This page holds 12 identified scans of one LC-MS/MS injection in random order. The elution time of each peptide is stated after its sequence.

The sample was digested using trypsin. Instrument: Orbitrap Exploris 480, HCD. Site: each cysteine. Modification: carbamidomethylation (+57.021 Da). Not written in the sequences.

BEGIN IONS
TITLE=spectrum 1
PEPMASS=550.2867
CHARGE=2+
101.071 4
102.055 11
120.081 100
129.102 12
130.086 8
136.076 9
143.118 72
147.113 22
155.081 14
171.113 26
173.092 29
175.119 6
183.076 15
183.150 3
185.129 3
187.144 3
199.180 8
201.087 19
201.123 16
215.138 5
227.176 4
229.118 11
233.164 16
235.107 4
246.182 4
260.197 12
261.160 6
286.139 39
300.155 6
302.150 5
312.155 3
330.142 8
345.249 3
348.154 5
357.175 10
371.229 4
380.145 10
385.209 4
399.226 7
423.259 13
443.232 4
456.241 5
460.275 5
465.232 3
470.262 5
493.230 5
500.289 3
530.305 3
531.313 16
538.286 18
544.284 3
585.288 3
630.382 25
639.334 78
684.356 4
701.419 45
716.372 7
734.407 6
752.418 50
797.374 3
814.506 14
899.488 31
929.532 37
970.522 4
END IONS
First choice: EAFLTDYLK (confidence 99%)
Annotated peaks: y1 (147.113) | y2 (260.197) | y3 (423.259) | y4 (538.286) | y5 (639.334) | y6 (752.418) | y7 (899.488) | y8 (970.522) | b2 (201.087) | b3 (348.154) | y1-H2O (129.102) | y1-NH3 (130.086) | y6-H2O (734.407) | b2-H2O (183.076) | b3-H2O (330.142) | b4-H2O (443.232) | a1 (102.055) | a2 (173.092) | int LT-CO (187.144) | int LT (215.138) | int FL-CO (233.164) | int FL (261.160) | int TDY (380.145) | int LTDY (493.230) | Imm-F (120.081) | Imm-Y (136.076)
Eluted at 97.6 min

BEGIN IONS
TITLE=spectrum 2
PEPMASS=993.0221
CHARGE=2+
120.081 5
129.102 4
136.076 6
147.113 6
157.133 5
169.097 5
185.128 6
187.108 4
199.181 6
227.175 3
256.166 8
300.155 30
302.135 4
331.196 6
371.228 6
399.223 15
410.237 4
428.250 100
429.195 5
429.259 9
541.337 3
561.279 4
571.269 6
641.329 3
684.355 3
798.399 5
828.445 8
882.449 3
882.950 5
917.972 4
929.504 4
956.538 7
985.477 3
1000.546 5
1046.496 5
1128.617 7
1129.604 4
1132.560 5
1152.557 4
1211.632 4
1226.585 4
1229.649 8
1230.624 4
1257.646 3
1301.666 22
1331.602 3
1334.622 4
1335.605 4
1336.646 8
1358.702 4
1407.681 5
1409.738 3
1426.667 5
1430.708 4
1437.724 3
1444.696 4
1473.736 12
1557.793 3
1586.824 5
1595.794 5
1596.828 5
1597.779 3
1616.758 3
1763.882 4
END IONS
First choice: AIDVIDETGAAQM[Oxidation]LLPPSK (confidence 99%)
Annotated peaks: y1 (147.113) | y3 (331.196) | y4 (428.250) | y5 (541.337) | y8 (929.504) | y9 (1000.546) | y11 (1128.617) | y12 (1229.649) | y13 (1358.702) | y14 (1473.736) | y15 (1586.824) | b2 (185.128) | b3 (300.155) | b4 (399.223) | b10 (985.477) | b13 (1331.602) | b14 (1444.696) | b15 (1557.793) | y1-H2O (129.102) | y4-H2O (410.237) | y12-H2O (1211.632) | b14-H2O (1426.667) | a2 (157.133) | a4 (371.228) | int LL-CO (199.181) | int LL (227.175)
Eluted at 110.6 min

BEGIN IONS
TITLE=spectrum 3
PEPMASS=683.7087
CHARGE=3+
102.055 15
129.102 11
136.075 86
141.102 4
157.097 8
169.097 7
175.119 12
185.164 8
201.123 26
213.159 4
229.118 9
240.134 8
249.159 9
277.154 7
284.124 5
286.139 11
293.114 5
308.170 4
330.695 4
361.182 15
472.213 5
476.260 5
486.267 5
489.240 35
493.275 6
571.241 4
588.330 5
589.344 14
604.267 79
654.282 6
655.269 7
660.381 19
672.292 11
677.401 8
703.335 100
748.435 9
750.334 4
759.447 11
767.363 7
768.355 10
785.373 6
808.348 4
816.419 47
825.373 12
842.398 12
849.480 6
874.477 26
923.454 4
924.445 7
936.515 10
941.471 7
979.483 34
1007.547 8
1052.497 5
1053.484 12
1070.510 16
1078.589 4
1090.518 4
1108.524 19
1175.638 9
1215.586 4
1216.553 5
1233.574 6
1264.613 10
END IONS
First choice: HGLPALAVDPAASTAALFQAK (confidence 99%)
Annotated peaks: y4 (493.275) | y6 (677.401) | y7 (748.435) | y8 (849.480) | y9 (936.515) | y10 (1007.547) | y11 (1078.589) | y12 (1175.638) | b3 (308.170) | b5 (476.260) | b6 (589.344) | b7 (660.381) | b7^2 (330.695) | b8 (759.447) | b9 (874.477) | b10^2 (486.267) | y1-H2O (129.102) | y2-NH3 (201.123) | int PAA (240.134) | int DPA (284.124) | int AVD (286.139)
Another precursor seems to contribute: DLNNNTIGVEYLVDQGER, charge 3, m/z 683.67; its peaks: y1 (175.119) | b2 (229.118) | y3 (361.182) | y4 (489.240) | y5 (604.267) | b6 (672.292) | y6 (703.335) | b7 (785.373) | y7 (816.419) | b8 (842.398) | b9 (941.471) | y8 (979.483) | b10 (1070.510) | y9 (1108.524) | b11 (1233.574) | y11 (1264.613)
Eluted at 111.3 min

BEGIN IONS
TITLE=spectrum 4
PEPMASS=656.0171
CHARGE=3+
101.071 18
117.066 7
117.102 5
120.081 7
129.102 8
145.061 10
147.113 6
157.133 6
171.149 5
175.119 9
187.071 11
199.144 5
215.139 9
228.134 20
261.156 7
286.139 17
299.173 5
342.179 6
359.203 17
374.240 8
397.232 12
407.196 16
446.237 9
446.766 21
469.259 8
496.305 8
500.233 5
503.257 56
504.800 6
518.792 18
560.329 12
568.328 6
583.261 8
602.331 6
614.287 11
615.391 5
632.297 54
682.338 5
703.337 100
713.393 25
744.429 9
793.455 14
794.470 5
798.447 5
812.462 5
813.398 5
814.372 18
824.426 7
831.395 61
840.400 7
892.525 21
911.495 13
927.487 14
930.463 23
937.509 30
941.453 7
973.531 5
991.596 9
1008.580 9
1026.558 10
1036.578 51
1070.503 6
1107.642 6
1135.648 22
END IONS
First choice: GSPESRPLLVVQAEGSPSR (confidence 99%)
Annotated peaks: y1 (175.119) | y3 (359.203) | y4 (446.237) | y5 (503.257) | y6 (632.297) | y7 (703.337) | y8 (831.395) | y9 (930.463) | y15^2 (798.447) | y17^2 (911.495) | b2 (145.061) | b6 (614.287) | b8 (824.426) | b9 (937.509) | b9^2 (469.259) | b10 (1036.578) | b10^2 (518.792) | b11 (1135.648) | b11^2 (568.328) | y3-NH3 (342.179) | y8-NH3 (814.372) | y8-H2O^2 (407.196) | a2 (117.066) | a10 (1008.580) | int VV-CO (171.149) | int VV (199.144) | int VQ (228.134) | int VQA (299.173) | Imm-Q (101.071)
Another precursor seems to contribute: DAVVDVPQAAAQK, charge 2, m/z 656.35; its peaks: y1 (147.113) | b2 (187.071) | b3 (286.139) | b5 (500.233) | y7 (713.393) | y8 (812.462) | y9 (927.487) | y10 (1026.558)
Eluted at 65.5 min

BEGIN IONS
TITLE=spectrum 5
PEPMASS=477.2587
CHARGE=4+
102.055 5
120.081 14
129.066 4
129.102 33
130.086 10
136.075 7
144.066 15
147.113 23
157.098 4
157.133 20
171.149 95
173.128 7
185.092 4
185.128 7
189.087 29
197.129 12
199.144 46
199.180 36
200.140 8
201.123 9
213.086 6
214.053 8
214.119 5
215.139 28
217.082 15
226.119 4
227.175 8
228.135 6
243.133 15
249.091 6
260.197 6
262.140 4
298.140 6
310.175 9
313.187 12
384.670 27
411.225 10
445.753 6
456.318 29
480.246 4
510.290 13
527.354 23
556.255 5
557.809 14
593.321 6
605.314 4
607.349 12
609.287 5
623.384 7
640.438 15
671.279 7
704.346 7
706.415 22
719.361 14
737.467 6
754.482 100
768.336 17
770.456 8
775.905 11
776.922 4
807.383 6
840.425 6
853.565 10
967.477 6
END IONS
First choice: IIEIDLNKTEKEAFDK (confidence 99%)
Annotated peaks: y1 (147.113) | y2 (262.140) | y4 (480.246) | y5 (609.287) | y8 (967.477) | y10^2 (605.314) | y12^2 (719.361) | y13^2 (775.905) | y14^2 (840.425) | b2 (227.175) | y1-H2O (129.102) | y1-NH3 (130.086) | a2 (199.180) | Imm-E (102.055) | Imm-F (120.081)
Another precursor seems to contribute: VVNLAPVLK, charge 2, m/z 476.81; its peaks: b2 (199.144) | y2 (260.197) | b3 (313.187) | y4 (456.318) | y5 (527.354) | y6 (640.438) | y7 (754.482)
Eluted at 78.6 min

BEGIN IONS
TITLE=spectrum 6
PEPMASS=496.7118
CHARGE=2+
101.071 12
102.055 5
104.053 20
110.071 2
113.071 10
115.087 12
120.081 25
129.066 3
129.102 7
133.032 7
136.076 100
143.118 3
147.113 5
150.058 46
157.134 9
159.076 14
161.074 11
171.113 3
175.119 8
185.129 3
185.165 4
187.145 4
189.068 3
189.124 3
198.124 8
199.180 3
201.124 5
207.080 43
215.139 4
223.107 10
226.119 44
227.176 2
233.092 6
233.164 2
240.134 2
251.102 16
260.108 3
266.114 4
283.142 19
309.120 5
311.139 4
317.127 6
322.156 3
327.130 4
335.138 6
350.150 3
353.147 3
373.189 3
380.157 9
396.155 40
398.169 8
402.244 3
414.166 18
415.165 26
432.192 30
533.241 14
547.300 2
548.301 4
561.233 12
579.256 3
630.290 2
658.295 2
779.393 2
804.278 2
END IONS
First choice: YSYFPQGM (confidence 99%)
Annotated peaks: y1 (150.058) | y2 (207.080) | y3 (335.138) | y4 (432.192) | y5 (579.256) | b2 (251.102) | b3 (414.166) | b4 (561.233) | y2-H2O (189.068) | y3-H2O (317.127) | y4-NH3 (415.165) | b2-H2O (233.092) | b3-H2O (396.155) | a2 (223.107) | a4 (533.241) | int PQ-CO (198.124) | int PQ (226.119) | int PQG (283.142) | int YF (311.139) | int FPQ (373.189) | int SYF (398.169) | Imm-Q (101.071) | Imm-M (104.053) | Imm-F (120.081) | Imm-Y (136.076)
Eluted at 100.3 min

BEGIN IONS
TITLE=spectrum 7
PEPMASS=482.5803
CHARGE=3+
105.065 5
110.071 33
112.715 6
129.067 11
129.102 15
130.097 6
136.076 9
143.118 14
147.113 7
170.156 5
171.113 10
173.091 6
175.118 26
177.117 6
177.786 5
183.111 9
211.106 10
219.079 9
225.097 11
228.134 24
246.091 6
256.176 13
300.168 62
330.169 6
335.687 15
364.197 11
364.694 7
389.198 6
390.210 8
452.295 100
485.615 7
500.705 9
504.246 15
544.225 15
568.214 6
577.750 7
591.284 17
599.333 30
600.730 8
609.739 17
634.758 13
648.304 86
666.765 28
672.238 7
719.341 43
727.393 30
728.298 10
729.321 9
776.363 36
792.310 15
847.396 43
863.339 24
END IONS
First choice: RVPVM[Oxidation]AGAGSNNTR (confidence 99%)
Annotated peaks: y1 (175.118) | y3 (390.210) | y4 (504.246) | y5 (591.284) | y6 (648.304) | y7 (719.341) | y8 (776.363) | y9 (847.396) | b2 (256.176) | b3^2 (177.117) | b4 (452.295) | b5 (599.333) | b5^2 (300.168) | b6^2 (335.687) | b7 (727.393) | b7^2 (364.197) | int AG (129.067) | int M[Oxidation]A (219.079)
Eluted at 35.4 min

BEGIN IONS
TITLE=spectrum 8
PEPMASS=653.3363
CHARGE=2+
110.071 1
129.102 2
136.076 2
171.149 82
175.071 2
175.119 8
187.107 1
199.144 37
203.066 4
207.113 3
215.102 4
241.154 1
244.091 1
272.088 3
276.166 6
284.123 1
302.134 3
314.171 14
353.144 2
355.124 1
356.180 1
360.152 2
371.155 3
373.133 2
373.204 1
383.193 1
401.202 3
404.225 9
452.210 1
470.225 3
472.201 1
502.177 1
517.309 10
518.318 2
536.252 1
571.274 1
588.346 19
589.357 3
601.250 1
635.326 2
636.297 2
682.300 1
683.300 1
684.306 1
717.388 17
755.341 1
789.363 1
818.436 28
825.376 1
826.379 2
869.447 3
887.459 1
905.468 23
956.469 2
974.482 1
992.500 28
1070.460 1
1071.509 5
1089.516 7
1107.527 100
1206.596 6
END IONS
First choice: VVDSSTEALQTR (confidence 99%)
Annotated peaks: y1 (175.119) | y2 (276.166) | y3 (404.225) | y4 (517.309) | y5 (588.346) | y6 (717.388) | y7 (818.436) | y8 (905.468) | y9 (992.500) | y10 (1107.527) | y11 (1206.596) | b2 (199.144) | b3 (314.171) | b4 (401.202) | b8 (789.363) | y8-H2O (887.459) | y9-H2O (974.482) | y10-H2O (1089.516) | b4-H2O (383.193) | b5-H2O (470.225) | b6-H2O (571.274) | a2 (171.149) | int SS (175.071) | int VD-CO (187.107) | int DS (203.066) | int VD (215.102) | int VDS-H2O (284.123) | int VDS (302.134)
Eluted at 49.1 min

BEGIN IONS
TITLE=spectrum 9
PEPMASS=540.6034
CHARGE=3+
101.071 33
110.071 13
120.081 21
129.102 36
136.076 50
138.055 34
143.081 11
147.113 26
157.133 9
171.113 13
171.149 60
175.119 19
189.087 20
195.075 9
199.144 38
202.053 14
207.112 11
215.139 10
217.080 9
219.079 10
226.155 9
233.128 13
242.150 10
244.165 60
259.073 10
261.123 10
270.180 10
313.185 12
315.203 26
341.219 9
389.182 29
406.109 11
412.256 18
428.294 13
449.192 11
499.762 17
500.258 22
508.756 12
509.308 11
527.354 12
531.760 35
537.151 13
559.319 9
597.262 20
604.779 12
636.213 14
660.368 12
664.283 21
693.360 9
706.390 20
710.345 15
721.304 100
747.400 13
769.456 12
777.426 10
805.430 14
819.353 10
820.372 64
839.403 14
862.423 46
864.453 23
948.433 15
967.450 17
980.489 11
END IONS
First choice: VVAAAPYQVGSQNCR (confidence 99%)
Annotated peaks: y1 (175.119) | y3 (449.192) | y5 (664.283) | y6 (721.304) | y7 (820.372) | y8 (948.433) | y10^2 (604.779) | b2 (199.144) | b3 (270.180) | b4 (341.219) | b5 (412.256) | b6 (509.308) | a2 (171.149) | int VAAA (313.185) | int PYQ (389.182) | Imm-Q (101.071) | Imm-Y (136.076)
Another precursor seems to contribute: LGAEISDGYR, charge 2, m/z 540.77; its peaks: b2 (171.113) | b3 (242.150) | y5 (597.262) | y6 (710.345) | y9 (967.450)
Eluted at 57.7 min

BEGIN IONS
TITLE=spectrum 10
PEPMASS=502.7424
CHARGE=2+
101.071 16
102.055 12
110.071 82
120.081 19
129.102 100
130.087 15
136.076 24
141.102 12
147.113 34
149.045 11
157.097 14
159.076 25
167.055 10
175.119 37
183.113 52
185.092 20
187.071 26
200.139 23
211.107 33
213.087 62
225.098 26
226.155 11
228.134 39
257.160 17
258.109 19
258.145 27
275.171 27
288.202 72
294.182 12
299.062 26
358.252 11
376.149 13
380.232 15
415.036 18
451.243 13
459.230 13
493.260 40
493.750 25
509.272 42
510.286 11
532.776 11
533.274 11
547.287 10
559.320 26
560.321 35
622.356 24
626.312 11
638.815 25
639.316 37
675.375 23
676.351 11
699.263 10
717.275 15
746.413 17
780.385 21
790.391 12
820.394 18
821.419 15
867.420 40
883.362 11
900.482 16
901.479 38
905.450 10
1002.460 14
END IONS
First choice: HSYVDDIR (confidence 95%)
Annotated peaks: y1 (175.119) | y2 (288.202) | y6 (780.385) | y7 (867.420) | b2 (225.098) | Imm-H (110.071) | Imm-Y (136.076)
Eluted at 45.2 min

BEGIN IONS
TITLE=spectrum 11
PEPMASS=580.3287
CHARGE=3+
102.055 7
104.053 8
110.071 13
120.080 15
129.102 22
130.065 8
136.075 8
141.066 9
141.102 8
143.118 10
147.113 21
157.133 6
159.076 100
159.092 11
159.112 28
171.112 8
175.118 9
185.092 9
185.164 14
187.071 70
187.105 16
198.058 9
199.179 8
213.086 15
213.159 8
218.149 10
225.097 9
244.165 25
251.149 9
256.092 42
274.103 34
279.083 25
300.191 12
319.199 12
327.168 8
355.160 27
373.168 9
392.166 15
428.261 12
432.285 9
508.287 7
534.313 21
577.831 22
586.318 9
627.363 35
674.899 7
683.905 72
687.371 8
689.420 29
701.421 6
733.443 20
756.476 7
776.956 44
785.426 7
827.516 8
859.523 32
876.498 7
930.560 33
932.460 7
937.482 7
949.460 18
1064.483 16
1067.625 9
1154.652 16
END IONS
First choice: DASVIVSHAGIGTVLTAK (confidence 99%)
Annotated peaks: y1 (147.113) | y2 (218.149) | y3 (319.199) | y4 (432.285) | y7 (689.420) | y9 (859.523) | y10 (930.560) | y11 (1067.625) | y11^2 (534.313) | y12 (1154.652) | y12^2 (577.831) | y13^2 (627.363) | y14^2 (683.905) | y15^2 (733.443) | y16^2 (776.956) | b2 (187.071) | b3 (274.103) | b4 (373.168) | b10 (937.482) | y1-H2O (129.102) | y14-H2O^2 (674.899) | b3-H2O (256.092) | b4-H2O (355.160) | a2 (159.076) | int GI-CO (143.118) | int GI (171.112) | int VI-CO (185.164) | int VI (213.159) | int SH (225.097) | int SVI (300.191) | Imm-H (110.071)
Eluted at 90.6 min

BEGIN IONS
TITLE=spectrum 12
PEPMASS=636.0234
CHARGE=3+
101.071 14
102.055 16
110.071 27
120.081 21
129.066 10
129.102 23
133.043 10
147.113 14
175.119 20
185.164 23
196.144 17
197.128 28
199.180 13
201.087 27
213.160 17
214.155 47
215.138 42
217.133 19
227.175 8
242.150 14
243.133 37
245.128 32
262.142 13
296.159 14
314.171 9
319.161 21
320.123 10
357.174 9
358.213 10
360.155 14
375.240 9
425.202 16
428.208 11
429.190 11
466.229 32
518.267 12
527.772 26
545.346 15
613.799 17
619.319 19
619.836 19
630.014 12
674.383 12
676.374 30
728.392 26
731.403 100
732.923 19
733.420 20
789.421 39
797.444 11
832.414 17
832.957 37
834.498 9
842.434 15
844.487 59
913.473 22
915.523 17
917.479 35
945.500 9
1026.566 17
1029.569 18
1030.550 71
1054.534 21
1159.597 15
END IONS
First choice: QIAEILALHQGLTGQSAR (confidence 99%)
Annotated peaks: y1 (175.119) | y5 (518.267) | y6 (619.319) | y8 (789.421) | y9 (917.479) | y10 (1054.534) | y10^2 (527.772) | y12^2 (619.836) | y13^2 (676.374) | y14^2 (732.923) | y15^2 (797.444) | y16^2 (832.957) | b2 (242.150) | b3-NH3 (296.159) | b4-NH3 (425.202) | a1 (101.071) | a2 (214.155) | p-H2O^3 (630.014) | int IAE (314.171) | Imm-E (102.055) | Imm-H (110.071) | y14^2 iso1 (733.420)
Eluted at 84.5 min